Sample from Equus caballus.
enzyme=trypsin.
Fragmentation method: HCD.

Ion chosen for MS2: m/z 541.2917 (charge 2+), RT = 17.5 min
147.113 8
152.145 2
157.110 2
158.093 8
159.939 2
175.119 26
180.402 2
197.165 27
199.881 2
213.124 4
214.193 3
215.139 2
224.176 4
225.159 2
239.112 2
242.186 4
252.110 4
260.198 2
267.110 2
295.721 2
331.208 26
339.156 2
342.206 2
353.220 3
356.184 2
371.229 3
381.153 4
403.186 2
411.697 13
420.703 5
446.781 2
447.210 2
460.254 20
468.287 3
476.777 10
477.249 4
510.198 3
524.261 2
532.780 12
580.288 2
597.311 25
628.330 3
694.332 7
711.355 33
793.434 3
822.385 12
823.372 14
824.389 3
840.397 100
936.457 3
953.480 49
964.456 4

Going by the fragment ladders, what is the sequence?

Precursor neutral mass is 1080.569 Da (m/z 541.2917, charge state 2+).

Starting from water plus a proton (19.018), the y series reads from the C-terminus:
y1 175.119: +156.101 = R
y 331.208: +156.089 = a gap consistent with R, or G + V
y 460.254: +129.046 = E
y 597.311: +137.057 = H
y 711.355: +114.044 = N
y 840.397: +129.042 = E
y 953.480: +113.083 = L/I
Beyond the last y ion, up to the whole peptide (MH+): 128.10 = K

b ladder as read from the N-terminus, with a proton (1.007) as the base:
b2 242.186: +241.179 = a gap consistent with K + L/I
b3 371.229: +129.043 = E

What the steps support is KLENHE<gap 156.089>R; they leave the rest open. Leu and Ile weigh the same, so both are written L.

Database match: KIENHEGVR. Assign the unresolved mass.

156.089 Da is GV, whose residues add up to 156.090.
Calculated mass 1080.568 Da; observed 1080.569 Da.

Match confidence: almost certain
Peak labels:
y7 840.40
y8 953.48
y6 711.36
y3 331.21
y1 175.12
y5 597.31
y4 460.25
y7-NH3 823.37
y7-H2O++ 411.70
prec-NH3++ 532.78
y7-H2O 822.39
y1-NH3 158.09
y6-NH3 694.33
y7++ 420.70
y8++ 477.25
int. ENH 381.15
int. NH 252.11
b2 242.19
b2-H2O 224.18
y8-NH3 936.46
a2 214.19
b3 371.23
int. ENHE 510.20
b3-H2O 353.22
y5-NH3 580.29
int. HE 267.11
y6++ 356.18
b2-NH3 225.16
int. HE-CO 239.11
y1-H2O 157.11